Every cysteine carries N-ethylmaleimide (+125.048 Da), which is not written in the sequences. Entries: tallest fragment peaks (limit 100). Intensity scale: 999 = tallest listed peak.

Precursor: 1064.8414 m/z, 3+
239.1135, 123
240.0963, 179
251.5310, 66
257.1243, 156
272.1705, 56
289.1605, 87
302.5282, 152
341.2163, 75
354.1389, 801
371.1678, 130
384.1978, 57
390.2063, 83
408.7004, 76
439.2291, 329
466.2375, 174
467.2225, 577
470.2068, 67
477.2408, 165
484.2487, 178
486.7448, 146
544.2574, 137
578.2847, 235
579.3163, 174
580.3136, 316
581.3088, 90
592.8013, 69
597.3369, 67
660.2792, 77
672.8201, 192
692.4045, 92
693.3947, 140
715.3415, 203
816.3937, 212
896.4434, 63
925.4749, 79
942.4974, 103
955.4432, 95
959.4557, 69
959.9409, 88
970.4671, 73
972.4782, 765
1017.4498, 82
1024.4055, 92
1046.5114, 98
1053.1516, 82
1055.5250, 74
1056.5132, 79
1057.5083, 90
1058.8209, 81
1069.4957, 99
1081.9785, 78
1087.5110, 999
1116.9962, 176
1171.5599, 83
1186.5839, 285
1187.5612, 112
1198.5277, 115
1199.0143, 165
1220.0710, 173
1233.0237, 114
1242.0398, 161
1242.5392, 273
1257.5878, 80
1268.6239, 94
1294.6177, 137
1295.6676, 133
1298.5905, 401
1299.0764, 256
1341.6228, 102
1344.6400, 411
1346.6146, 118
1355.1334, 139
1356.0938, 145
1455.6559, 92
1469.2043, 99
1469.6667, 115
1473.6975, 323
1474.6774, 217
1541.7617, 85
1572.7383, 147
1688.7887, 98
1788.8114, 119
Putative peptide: QQNLILSYAEDETDVEGTVN[Deamidated]GVTHTSTGGR
P(correct): 99%
Modified residues: deamidation on N20; Calculated mass: 3191.4855 Da; Precursor error: +5.3 ppm; Share of listed intensity explained: 74%; Bonds covered: 21 of 29
Fragment ions: b2-H2O at 239.1135, b2-NH3 at 240.0963, b2 at 257.1243, y3 at 289.1605, internal NLI at 341.2163, b3-NH3 at 354.1389, b3 at 371.1678, y4 at 390.2063, y8++ at 408.7004, internal VTHT at 439.2291, b4-H2O at 466.2375, b4-NH3 at 467.2225, y5 at 477.2408, b4 at 484.2487, y10++ at 486.7448, y11++ at 544.2574, y6 at 578.2847, b5-H2O at 579.3163, b5-NH3 at 580.3136, b5 at 597.3369, y14++ at 672.8201, b6-H2O at 692.4045, b6-NH3 at 693.3947, y7 at 715.3415, y8 at 816.3937, b8-H2O at 942.4974, y10-NH3 at 955.4432, y19++ at 959.4557, y10 at 972.4782, prec-H2O+++ at 1058.8209, y11-H2O at 1069.4957, y11 at 1087.5110, y22++ at 1116.9962, y12 at 1186.5839, y23++ at 1198.5277, y24-H2O++ at 1233.0237, y24++ at 1242.0398, y24++ M+1 at 1242.5392, b11-H2O at 1257.5878, y25++ at 1298.5905, y14 at 1344.6400, y26-NH3++ at 1346.6146, y26++ at 1355.1334, y15-H2O at 1455.6559, y15 at 1473.6975, y16 at 1572.7383, y18 at 1788.8114

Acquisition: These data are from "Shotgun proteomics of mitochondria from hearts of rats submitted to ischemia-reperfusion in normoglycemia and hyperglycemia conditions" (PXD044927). Species sampled: Rattus norvegicus. For digestion, trypsin was used. Analysis was carried out on Q Exactive HF.